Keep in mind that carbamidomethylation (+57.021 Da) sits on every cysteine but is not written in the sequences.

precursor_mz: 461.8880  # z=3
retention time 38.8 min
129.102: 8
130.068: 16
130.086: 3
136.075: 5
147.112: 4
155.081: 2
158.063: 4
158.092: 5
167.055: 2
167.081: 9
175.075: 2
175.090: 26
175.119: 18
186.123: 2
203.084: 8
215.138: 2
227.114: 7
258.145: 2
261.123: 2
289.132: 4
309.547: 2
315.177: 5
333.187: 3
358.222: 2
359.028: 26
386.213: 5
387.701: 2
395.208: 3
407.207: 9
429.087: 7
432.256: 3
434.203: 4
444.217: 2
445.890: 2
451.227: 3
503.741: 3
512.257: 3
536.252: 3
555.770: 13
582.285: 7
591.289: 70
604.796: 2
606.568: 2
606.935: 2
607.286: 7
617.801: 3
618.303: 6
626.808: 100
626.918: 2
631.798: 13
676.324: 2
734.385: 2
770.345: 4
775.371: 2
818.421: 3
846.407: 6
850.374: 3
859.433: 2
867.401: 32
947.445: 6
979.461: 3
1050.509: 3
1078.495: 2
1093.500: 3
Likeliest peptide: not identified
Neutral mass: 1382.642 Da

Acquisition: enzyme=trypsin. Recorded with HCD fragmentation (instrument: Q Exactive).